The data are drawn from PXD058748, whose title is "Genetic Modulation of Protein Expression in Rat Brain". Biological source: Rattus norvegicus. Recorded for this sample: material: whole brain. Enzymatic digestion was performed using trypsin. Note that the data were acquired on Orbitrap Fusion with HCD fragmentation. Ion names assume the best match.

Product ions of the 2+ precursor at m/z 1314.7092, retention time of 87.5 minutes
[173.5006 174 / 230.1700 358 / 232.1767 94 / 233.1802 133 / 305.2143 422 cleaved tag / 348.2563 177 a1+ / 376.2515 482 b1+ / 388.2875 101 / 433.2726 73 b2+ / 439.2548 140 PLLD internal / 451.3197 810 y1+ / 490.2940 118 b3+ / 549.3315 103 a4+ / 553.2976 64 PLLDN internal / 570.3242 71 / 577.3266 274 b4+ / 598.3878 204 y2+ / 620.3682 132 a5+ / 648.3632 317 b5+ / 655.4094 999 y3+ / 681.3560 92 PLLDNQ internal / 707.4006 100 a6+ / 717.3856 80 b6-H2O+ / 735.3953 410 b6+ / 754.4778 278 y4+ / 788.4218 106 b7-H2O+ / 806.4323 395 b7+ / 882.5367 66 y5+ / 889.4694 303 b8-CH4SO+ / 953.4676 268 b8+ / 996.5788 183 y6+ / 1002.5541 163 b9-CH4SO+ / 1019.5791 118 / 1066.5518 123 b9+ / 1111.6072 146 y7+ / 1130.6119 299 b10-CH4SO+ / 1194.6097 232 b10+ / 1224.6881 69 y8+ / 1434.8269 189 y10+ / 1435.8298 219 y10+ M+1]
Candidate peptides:
1. [TMTpro]-AGGSASAM[Oxidation]LQPLLDNQVGFK[TMTpro] 0.90
Formula: C103[13C]14H192N26[15N]4O35S
Monoisotopic mass: 2627.4238 Da
Precursor error: -7.6 ppm
Bond coverage: 18 of 19
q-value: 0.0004
Source protein: Proteasome subunit beta type-1 (Psmb1, P18421)
Protein positions: 164-183
Organism: Rattus norvegicus